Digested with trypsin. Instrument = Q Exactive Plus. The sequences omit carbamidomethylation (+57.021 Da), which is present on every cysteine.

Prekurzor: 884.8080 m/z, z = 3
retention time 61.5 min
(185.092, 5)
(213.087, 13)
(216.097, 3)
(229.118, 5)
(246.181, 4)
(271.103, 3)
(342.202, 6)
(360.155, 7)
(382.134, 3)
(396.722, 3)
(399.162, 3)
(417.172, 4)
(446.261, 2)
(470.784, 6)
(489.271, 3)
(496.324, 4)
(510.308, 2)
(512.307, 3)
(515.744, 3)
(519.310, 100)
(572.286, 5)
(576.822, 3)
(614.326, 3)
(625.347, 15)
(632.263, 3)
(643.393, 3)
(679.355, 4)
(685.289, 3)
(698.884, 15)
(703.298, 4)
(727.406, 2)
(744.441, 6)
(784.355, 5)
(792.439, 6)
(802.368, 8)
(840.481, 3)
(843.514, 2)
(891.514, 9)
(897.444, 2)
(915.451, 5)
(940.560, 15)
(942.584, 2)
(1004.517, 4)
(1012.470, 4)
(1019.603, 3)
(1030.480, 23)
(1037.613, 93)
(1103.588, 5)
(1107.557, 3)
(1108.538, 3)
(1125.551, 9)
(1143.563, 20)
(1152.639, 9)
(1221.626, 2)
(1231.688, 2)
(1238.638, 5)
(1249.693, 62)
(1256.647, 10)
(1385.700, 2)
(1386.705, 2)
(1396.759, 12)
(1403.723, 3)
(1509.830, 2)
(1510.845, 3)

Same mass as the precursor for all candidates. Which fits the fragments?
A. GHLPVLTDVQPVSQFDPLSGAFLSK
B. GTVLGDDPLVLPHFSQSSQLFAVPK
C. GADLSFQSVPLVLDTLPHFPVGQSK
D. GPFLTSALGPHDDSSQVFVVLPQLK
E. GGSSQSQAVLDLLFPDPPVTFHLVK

Result: E, GGSSQSQAVLDLLFPDPPVTFHLVK. Matched b and y ions: 0 for A, 0 for B, 0 for C, 1 for D and 24 for E.

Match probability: 99%
Annotation: 246.181 is y2, 496.324 is y4, 643.393 is y5, 744.441 is y6, 843.514 is y7, 940.560 is y8, 470.784 is y8²⁺, 1037.613 is y9, 519.310 is y9²⁺, 1152.639 is y10, 576.822 is y10²⁺, 1249.693 is y11, 625.347 is y11²⁺, 1396.759 is y12, 698.884 is y12²⁺, 417.172 is b5, 632.263 is b7, 703.298 is b8, 802.368 is b9, 915.451 is b10, 1030.480 is b11, 1143.563 is b12, 1256.647 is b13, 1403.723 is b14, 1019.603 is y9-H2O, 510.308 is y9-H2O²⁺, 1231.688 is y11-H2O, 271.103 is b4-H2O, 399.162 is b5-H2O, 685.289 is b8-H2O, 784.355 is b9-H2O, 897.444 is b10-H2O, 1012.470 is b11-H2O, 1125.551 is b12-H2O, 1238.638 is b13-H2O, 1385.700 is b14-H2O, 185.092 is internal-PD-CO, 213.087 is internal-PD, 216.097 is internal-SQ, 229.118 is internal-LD, 342.202 is internal-LDL, 360.155 is internal-FPD, 489.271 is internal-DLLF, 679.355 is internal-PPVTFH, 1386.705 is b14-H2O M+1